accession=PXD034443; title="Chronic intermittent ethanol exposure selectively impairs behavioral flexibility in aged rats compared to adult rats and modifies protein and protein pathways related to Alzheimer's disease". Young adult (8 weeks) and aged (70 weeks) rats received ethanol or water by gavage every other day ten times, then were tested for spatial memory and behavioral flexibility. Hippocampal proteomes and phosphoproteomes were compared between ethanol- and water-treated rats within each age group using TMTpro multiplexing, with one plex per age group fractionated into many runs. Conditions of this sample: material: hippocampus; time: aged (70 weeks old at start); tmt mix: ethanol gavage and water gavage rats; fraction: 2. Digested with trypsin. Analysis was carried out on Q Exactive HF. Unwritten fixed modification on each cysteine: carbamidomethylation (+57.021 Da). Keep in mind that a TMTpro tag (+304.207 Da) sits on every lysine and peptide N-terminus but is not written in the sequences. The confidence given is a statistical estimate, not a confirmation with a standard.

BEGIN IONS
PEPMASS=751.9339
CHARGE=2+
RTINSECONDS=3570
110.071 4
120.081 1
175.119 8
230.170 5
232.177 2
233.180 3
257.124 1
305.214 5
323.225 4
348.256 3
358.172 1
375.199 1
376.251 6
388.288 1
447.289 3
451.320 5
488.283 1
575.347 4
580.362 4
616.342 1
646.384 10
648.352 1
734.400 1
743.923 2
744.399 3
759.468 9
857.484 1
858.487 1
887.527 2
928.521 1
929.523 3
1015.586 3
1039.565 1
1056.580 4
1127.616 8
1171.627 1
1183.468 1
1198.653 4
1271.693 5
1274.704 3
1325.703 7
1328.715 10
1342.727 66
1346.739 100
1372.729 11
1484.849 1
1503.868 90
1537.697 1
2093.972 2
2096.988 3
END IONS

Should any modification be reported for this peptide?
Nope.

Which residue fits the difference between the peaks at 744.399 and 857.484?
The separation is 113.085, consistent with leucine or isoleucine (L/I) at residue mass 113.084.

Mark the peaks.
175.12  y1 +R
375.20  y3 +AE
488.28  y4 +L
616.34  y5 +Q
744.40  y6 +Q
857.48  y7 +I
928.52  y8 +A
1056.58  y9 +Q
1127.62  y10 +A
376.25  b1 +A
447.29  b2 +A
575.35  b3 +Q
646.38  b4 +A
759.47  b5 +I
887.53  b6 +Q
1015.59  b7 +Q
358.17  y3-NH3
348.26  a1
305.21  whole tag
858.49  y7 isotope

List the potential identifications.
1) AAQAIQQLAER (confidence 0.99)

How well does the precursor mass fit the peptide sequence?
Error -0.3 ppm vs. calculated m/z 751.9341.